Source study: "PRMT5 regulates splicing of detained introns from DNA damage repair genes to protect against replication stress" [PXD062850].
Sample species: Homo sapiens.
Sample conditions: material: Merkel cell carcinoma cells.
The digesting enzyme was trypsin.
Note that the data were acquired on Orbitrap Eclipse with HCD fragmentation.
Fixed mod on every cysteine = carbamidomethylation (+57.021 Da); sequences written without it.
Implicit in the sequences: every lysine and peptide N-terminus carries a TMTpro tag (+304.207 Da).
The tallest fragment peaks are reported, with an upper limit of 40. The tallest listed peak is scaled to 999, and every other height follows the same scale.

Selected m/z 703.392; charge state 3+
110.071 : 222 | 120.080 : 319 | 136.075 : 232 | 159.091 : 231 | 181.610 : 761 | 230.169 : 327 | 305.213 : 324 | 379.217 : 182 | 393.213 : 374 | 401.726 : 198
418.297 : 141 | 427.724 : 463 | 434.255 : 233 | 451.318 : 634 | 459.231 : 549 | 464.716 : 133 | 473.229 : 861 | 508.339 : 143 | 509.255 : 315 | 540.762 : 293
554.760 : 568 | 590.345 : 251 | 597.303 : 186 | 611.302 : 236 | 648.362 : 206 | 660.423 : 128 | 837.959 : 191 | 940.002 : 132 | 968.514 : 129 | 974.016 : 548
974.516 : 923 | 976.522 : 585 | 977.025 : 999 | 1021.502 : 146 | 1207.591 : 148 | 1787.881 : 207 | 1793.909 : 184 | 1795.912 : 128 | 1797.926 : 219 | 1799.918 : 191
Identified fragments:
  451.318 y1 +K
  508.339 y2 +G
  837.959 y12++
  434.255 b1 +E
  660.423 b3 +LL
  120.080 imm F
  305.213 intact tag
Peptide: ELLAVACEQFLGK with a sodium ion in place of a proton (+21.982 Da); the site is not settled - toss-up
Observed mass: 2107.154 Da